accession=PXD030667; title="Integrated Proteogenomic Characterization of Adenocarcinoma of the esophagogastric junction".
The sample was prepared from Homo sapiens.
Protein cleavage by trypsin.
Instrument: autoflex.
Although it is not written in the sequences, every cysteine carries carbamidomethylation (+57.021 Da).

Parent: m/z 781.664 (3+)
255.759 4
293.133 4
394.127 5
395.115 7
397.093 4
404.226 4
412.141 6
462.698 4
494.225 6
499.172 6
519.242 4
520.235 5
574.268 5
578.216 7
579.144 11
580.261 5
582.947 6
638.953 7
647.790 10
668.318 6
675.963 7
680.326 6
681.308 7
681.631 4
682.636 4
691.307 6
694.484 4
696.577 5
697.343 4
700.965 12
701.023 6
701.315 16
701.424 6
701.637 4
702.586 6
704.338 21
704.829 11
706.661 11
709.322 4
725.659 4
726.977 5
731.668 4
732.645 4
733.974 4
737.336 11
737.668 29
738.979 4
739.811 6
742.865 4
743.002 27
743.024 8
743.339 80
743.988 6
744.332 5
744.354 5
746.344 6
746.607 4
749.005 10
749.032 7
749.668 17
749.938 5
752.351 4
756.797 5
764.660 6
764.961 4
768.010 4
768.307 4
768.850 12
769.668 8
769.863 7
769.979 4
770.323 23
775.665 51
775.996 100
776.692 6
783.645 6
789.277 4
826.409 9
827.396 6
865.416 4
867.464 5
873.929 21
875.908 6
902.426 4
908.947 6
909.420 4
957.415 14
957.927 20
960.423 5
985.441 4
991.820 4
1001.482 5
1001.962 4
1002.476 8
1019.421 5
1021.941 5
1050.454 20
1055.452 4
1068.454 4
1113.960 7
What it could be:
1. ENGES(ph)PLELEQLDQHHEMK - 99%
Modified residues: phosphorylation on S5
Molecular formula: C94H148N27O39PS
Bond coverage: 10 of 18
Species: Homo sapiens
Neutral mass: 2341.970 Da
Order taken from the database: E1-N2, P6-L7, E10-Q11, D13-Q14, H15-K19
Peak assignments:
m/z 412.141: b4-H2O
m/z 462.698: y7^2
m/z 499.172: b5-H3PO4
m/z 519.242: y8^2
m/z 574.268: y9-H2O^2
m/z 579.144: b5-H2O
m/z 647.790: y10^2
m/z 681.308: y5
m/z 681.631: y16^3
m/z 704.338: y11^2
m/z 709.322: b7-H3PO4
m/z 749.005: parent-H3PO4^3
m/z 768.850: y12^2
m/z 775.665: parent-H2O^3
m/z 775.996: parent-NH3^3
m/z 789.277: b7-H2O
m/z 865.416: y14-NH3^2
m/z 873.929: y14^2
m/z 957.415: y15^2
m/z 1001.482: y17-H3PO4^2
m/z 1021.941: y16^2
m/z 1050.454: y17^2